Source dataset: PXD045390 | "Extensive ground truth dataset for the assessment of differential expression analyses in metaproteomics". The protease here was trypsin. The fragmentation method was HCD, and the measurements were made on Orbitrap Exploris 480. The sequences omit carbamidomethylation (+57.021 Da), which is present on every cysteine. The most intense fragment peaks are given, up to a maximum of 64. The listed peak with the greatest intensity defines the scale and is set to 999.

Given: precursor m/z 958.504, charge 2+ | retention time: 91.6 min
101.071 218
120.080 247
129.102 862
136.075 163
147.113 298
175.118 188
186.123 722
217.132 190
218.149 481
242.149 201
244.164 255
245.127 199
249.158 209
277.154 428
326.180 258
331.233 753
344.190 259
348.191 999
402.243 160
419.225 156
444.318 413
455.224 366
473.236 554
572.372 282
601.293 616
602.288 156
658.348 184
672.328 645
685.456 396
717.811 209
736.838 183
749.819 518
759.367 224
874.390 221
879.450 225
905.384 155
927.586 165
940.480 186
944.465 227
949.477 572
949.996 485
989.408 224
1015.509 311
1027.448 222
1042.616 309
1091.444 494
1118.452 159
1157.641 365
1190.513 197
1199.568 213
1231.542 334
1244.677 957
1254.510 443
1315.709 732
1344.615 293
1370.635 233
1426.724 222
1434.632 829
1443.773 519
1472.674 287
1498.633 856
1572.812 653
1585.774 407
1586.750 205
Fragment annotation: 1244.68 [y11] | 129.10 [y1-H2O] | 331.23 [y3] | 1315.71 [y12] | 186.12 [int. GK] | 1572.81 [y14] | 672.33 [b7] | 601.29 [b6] | 473.24 [b5] | 1443.77 [y13] | 950.00 [p-NH3++] | 218.15 [y2] | 444.32 [y4] | 1585.77 [b15] | 685.46 [y6] | 455.22 [b5-H2O] | 1157.64 [y10] | 1231.54 [b12] | 1042.62 [y9] | 147.11 [y1] | 1344.62 [b13] | 1472.67 [b14] | 572.37 [y5] | 344.19 [b4] | 326.18 [b4-H2O] | 759.37 [b8] | 989.41 [b10] | 1426.72 [y13-NH3] | 874.39 [b9] | 101.07 [Q immonium] | 242.15 [int. LQ] | 658.35 [y12++] | 736.84 [b14++] | 927.59 [y8] | 1118.45 [b11]
Putative peptide: GTGKEQASDDEILQILAK
Estimated probability: 0.99
Modified residues: none; Elemental formula: C81H138N22O31; Bond coverage: 14 of 17; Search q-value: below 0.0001; Precursor neutral mass: 1914.993 Da
Apparently also in the isolation window: LYAAPFYGESSM(+15.99)VM(+15.99)YR/2 at m/z 958.93, with 175.12 [y1] | 277.15 [b2] | 348.19 [b3] | 419.23 [b4] | 905.38 [y7] | 1091.44 [y9] | 1254.51 [y10] | 1498.63 [y12]